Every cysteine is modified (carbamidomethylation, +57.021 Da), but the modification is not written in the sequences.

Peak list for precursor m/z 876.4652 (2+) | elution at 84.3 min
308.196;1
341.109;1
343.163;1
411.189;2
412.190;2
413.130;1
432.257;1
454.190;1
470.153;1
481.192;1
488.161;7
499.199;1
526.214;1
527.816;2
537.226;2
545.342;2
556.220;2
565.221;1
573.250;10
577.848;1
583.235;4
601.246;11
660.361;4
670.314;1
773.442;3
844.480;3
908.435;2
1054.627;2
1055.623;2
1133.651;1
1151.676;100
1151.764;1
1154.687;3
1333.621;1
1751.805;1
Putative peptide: GDEEGIPPIAIDISGIR
Reliability: 0.99
PTMs: none; Formula: C76H126N20O27; Calculated mass: 1750.9101 Da; Precursor error: +3.3 ppm; Intensity explained: 84%; Cleavages seen: 8 of 16; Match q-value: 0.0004
Marked peaks:
m/z 432.257: y_4
m/z 545.342: y_5
m/z 660.361: y_6
m/z 773.442: y_7
m/z 844.480: y_8
m/z 1054.627: y_10
m/z 527.816: y_10²⁺
m/z 1151.676: y_11
m/z 488.161: b_5
m/z 601.246: b_6
m/z 908.435: b_9
m/z 413.130: b_4-H2O
m/z 470.153: b_5-H2O
m/z 583.235: b_6-H2O
m/z 573.250: a_6
m/z 308.196: IPP internal

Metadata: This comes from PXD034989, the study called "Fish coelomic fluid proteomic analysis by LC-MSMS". Enzyme: trypsin. Note that the instrument was timsTOF Pro.